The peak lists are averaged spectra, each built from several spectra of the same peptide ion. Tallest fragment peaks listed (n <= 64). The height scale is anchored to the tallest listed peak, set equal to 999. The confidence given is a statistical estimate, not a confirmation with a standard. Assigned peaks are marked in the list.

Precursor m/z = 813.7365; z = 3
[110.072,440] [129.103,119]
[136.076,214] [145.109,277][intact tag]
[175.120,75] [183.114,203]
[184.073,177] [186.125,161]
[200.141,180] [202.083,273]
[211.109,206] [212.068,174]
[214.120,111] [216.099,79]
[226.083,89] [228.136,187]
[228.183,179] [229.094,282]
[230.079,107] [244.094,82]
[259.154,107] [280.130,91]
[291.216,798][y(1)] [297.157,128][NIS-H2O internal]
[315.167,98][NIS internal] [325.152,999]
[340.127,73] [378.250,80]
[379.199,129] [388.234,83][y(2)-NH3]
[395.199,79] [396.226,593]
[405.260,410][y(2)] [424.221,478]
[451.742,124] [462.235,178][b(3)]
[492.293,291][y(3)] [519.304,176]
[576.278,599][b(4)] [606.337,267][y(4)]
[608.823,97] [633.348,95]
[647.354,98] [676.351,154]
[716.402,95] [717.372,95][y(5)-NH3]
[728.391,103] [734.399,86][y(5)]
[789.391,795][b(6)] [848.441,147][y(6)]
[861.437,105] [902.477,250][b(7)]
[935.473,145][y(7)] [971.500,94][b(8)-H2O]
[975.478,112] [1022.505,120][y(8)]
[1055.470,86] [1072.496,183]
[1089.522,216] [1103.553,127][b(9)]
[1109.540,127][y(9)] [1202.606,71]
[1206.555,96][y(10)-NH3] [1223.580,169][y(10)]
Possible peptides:
1. (+144.10)-STENVNISNINSSSNQNSNK(+144.10) | confident
Modifications: an iTRAQ 4-plex tag on the N-terminus and an iTRAQ 4-plex tag on K20
Chemical formula: C91[13C]6H163N31[15N]2O40
Calculated monoisotopic mass: 2438.1877 Da
Share of listed intensity explained: 41%
Backbone bonds with an ion: 15 of 19
Residues the ladder does not order: S1-E3, V5-N6, S8-N9

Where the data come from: Species: Plasmodium falciparum. The technique used to fragment the peptides was HCD.